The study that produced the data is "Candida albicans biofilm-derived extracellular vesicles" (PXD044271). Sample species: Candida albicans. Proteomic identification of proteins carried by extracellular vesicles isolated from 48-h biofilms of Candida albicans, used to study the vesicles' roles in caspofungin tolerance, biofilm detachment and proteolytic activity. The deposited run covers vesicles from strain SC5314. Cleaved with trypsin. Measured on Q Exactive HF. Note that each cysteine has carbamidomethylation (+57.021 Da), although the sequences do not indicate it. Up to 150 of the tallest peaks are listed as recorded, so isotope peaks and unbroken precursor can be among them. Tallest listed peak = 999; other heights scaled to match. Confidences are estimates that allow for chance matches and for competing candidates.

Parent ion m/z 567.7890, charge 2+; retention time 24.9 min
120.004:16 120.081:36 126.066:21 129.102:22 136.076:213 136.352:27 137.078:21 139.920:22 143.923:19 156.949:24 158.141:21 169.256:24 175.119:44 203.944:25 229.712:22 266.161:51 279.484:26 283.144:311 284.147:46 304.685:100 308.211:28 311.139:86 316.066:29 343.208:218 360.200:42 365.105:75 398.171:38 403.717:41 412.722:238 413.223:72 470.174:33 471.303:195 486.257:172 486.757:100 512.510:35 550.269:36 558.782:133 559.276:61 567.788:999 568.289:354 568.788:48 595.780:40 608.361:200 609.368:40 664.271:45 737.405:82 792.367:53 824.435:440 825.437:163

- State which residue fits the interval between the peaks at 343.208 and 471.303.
  The step is 128.095; lysine (K) has residue mass 128.095 and matches it.

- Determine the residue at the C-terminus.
  Arginine, i.e. R.

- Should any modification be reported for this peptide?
  Modifications to report: none.

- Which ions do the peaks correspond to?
  175.119 y1, 343.208 y3, 471.303 y4, 608.361 y5, 304.685 y5^2+, 737.405 y6, 824.435 y7, 412.722 y7^2+, 486.257 y8^2+, 311.139 b2, 398.171 b3, 664.271 b5, 792.367 b6, 360.200 y6-H2O^2+, 403.717 y7-H2O^2+, 283.144 a2, 558.782 parent-H2O^2+, 559.276 parent-NH3^2+, 567.788 parent^2+, 266.161 int(HK), 120.081 Imm-F, 136.076 Imm-Y, 137.078 Imm-Y 13C, 284.147 a2 13C, 413.223 y7^2+ 13C, 486.757 y8^2+ 13C, 568.289 parent^2+ 13C, 568.788 parent^2+ 13C2, 609.368 y5 13C, 825.437 y7 13C

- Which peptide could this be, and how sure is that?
  YFSEHKPAR
Probability correct: 99%
Alternative assignments: none found

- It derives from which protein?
  Isoleucine biosynthesis protein (MMD1, A0A1D8PDX5), residues 120 to 128.

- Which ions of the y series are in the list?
  y1, y3, y4, y5, y6, y7 and y8.

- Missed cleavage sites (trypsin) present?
  None were missed.